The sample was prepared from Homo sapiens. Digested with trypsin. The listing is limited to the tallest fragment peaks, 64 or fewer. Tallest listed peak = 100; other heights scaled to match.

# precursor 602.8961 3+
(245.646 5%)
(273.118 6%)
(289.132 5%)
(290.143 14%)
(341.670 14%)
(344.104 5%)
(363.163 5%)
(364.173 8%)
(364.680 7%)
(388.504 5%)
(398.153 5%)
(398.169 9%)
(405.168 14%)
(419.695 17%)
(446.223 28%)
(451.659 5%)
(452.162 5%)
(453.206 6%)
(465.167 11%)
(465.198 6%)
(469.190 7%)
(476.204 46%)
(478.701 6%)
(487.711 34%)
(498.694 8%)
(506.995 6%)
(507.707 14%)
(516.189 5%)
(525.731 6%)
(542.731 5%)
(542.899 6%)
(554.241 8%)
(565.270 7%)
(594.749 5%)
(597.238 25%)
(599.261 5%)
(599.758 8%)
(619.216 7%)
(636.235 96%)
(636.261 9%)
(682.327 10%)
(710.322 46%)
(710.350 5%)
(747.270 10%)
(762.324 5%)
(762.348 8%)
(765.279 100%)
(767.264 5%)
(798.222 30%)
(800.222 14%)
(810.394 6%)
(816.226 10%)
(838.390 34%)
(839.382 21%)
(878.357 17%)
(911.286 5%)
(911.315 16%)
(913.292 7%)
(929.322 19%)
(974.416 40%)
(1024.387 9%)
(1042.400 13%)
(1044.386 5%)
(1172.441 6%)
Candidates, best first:
1. EC(+57.02)C(+57.02)H(+57.02)GDLLEC(+57.02)ADDR	long shot, 30%
2. (+57.02)-EC(+57.02)C(+57.02)HGDLLEC(+57.02)ADDR	long shot, 20%
3. EC(+57.02)C(+57.02)HGD(+57.02)LLEC(+57.02)ADDR	long shot, 10%
4. E(+57.02)C(+57.02)C(+57.02)HGDLLEC(+57.02)ADDR	long shot, 5%
5. something else	long shot, 35%
Too few site-determining ions to place the modification firmly.
Ions assigned (top candidate): 765.28: y6, 636.24: y5, 476.20: y4, 974.42: y8-NH3, 487.71: y8-NH3²⁺, 798.22: b6-H2O, 929.32: b7, 878.36: y7, 911.32: b7-H2O, 290.14: y2, 405.17: y3, 1042.40: b8, 465.17: b7²⁺, 747.27: y6-H2O, 816.23: b6, 1024.39: b8-H2O, 619.22: y5-NH3, 273.12: y2-NH3